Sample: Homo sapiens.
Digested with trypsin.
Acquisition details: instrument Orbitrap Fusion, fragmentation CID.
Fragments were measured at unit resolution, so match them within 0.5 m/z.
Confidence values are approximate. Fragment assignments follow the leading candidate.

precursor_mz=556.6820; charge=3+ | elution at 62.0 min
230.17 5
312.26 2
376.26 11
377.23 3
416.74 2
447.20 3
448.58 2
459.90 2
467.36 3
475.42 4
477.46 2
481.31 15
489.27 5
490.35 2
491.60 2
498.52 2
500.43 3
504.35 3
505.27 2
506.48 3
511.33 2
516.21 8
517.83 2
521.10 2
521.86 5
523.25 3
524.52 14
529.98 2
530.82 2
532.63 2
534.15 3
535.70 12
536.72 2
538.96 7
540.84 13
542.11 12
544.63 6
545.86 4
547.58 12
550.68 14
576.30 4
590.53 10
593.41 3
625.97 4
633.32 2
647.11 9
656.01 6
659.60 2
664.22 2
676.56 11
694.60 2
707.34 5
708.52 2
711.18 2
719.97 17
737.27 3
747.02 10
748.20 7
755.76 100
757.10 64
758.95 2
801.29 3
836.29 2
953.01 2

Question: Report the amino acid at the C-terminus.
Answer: Lysine, symbol K.

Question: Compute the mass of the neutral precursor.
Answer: 1667.024 Da, i.e. (m/z − 1.00728) × 3.

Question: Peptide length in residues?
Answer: 9 residues in total.

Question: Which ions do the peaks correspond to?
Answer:
m/z 376.26: y(1)
m/z 489.27: y(2)
m/z 707.34: y(4)
m/z 625.97: y(7)++
m/z 676.56: y(8)++
m/z 416.74: b(4)++
m/z 481.31: b(5)++
m/z 590.53: b(7)++
m/z 647.11: b(8)++
m/z 447.20: a(3)
m/z 550.68: p-H2O+++
m/z 377.23: y(1) M+1
m/z 708.52: y(4) M+1

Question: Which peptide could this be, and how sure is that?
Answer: [TMT6plex]-STGK[TMT6plex]EFALK[TMT6plex]
Assignment confidence: very strong, 99%
Alternative assignments: none in contention

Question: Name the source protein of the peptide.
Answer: Serine/threonine-protein kinase DCLK2 (DCLK2, Q8N568), residues 415 to 423.

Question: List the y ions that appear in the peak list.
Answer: y1, y2, y4, y7 and y8.